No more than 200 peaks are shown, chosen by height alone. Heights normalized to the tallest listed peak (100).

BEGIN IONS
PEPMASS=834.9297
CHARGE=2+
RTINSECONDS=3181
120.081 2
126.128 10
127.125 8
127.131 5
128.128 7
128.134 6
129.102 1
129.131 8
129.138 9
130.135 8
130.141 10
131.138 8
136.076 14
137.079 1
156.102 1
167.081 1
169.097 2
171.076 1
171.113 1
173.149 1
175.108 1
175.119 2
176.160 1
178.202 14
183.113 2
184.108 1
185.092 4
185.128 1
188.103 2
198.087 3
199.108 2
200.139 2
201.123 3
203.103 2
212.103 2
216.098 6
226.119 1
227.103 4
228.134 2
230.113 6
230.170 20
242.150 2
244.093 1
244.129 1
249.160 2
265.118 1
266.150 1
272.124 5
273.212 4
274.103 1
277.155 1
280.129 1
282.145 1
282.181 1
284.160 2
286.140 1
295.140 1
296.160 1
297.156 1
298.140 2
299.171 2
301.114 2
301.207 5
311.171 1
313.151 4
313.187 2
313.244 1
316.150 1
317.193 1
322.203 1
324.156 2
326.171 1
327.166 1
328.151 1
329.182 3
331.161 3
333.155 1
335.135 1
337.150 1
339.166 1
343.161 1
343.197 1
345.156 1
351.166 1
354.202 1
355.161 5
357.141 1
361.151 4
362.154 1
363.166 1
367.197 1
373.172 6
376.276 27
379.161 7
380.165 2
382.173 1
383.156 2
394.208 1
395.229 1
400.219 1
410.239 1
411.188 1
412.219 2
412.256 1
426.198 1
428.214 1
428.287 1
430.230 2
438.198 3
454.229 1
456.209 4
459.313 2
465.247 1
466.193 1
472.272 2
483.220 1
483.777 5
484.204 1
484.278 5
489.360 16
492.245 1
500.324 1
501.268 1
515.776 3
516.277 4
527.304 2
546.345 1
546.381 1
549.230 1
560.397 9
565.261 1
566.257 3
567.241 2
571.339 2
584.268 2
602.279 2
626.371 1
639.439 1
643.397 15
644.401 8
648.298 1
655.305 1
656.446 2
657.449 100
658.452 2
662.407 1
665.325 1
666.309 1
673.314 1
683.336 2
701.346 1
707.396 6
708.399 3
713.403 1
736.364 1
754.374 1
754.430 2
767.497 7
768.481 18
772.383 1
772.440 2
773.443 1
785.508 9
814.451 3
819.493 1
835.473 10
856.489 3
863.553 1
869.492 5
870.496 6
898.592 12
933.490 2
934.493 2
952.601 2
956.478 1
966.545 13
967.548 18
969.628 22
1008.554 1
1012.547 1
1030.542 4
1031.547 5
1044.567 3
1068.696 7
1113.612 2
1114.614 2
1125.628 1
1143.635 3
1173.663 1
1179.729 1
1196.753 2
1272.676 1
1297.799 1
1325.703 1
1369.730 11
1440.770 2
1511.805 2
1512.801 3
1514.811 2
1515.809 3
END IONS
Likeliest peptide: NTYIFPPEPSM(+15.99)K(+229.16)
Conf.: more likely than not
Observed mass: 1667.845 Da
Interpreted peaks: imm. F 120.08, tag reporter 126.13, tag reporter 127.13, tag reporter 127.13, tag reporter 128.13, tag reporter 128.13, tag reporter 129.13, tag reporter 129.14, tag reporter 130.14, tag reporter 130.14, tag reporter 131.14, imm. Y 136.08, imm. Y isotope 137.08, a2 188.10, b2-H2O 198.09, b2 216.10, tag ion 230.17, a3 351.17, b3-H2O 361.15, b3-H2O isotope 362.15, y1 376.28, b3 379.16, b3 isotope 380.17, y2-CH4SO 459.31, y7-CH4SO²⁺ 483.78, y7-CH4SO²⁺ isotope 484.28, b4 492.25, y7²⁺ 515.78, y7²⁺ isotope 516.28, y3-CH4SO 546.35, y4-CH4SO 643.40, y4-CH4SO isotope 644.40, y4 707.40, y4 isotope 708.40, b6 736.36, y5-CH4SO 772.44, y5-CH4SO isotope 773.44, y6-CH4SO 869.49, y6 933.49, y6 isotope 934.49, y7-CH4SO 966.55, y7 1030.54, y7 isotope 1031.55, y8-CH4SO 1113.61, y8-CH4SO isotope 1114.61, y9-H2O 1272.68

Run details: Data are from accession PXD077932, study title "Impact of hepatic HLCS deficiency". The analysed material came from Mus musculus. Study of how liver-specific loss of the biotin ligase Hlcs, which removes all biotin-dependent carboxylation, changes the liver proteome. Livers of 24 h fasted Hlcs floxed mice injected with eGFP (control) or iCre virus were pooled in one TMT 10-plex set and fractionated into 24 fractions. Conditions of this sample: run type: fraction series; material: liver; genotype: Hlcs floxed; time: 24 h fasted; tmt mix: eGFP-injected control and iCre-injected Hlcs liver knockout; fraction: 16. The sample was digested using trypsin. Acquisition: HCD on Orbitrap Fusion Lumos.